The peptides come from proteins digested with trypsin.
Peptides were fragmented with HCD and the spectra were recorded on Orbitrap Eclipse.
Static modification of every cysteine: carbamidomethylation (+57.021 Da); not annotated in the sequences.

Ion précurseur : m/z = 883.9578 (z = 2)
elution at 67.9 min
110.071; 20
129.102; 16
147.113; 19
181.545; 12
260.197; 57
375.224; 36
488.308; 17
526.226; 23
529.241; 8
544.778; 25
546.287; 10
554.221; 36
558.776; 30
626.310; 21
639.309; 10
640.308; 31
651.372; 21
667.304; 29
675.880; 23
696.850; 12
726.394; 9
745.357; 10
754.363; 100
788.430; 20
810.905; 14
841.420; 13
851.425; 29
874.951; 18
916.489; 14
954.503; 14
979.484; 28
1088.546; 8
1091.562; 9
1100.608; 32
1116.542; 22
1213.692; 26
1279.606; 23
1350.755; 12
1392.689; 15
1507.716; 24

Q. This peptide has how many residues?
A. Number of residues: 14.

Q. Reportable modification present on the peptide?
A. Yes. On the peptide: propionylation on K7.

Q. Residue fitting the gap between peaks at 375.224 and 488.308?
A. Between the peaks lies a gap of 113.084, matching leucine or isoleucine (L/I), for which the residue mass is 113.084.

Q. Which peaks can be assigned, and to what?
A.
147.113 → y1 +K
260.197 → y2 +L
375.224 → y3 +D
488.308 → y4 +I
651.372 → y5 +Y
788.430 → y6 +H
916.489 → y7 +Q
1100.608 → y8 +K[Propionyl]
1213.692 → y9 +L
1350.755 → y10 +H
675.880 → y10^2
554.221 → b5
667.304 → b6 +L
851.425 → b7 +K[Propionyl]
979.484 → b8 +Q
1116.542 → b9 +H
558.776 → b9^2
1279.606 → b10 +Y
640.308 → b10^2
1392.689 → b11 +I
696.850 → b11^2
1507.716 → b12 +D
754.363 → b12^2
810.905 → b13^2 +L
129.102 → y1-H2O
745.357 → b12-H2O^2
526.226 → a5
639.309 → a6
1088.546 → a9
874.951 → precursor-H2O^2
529.241 → int(HYID)
110.071 → imm H

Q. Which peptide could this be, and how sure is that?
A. ASEEHLK[Propionyl]QHYIDLK (90%)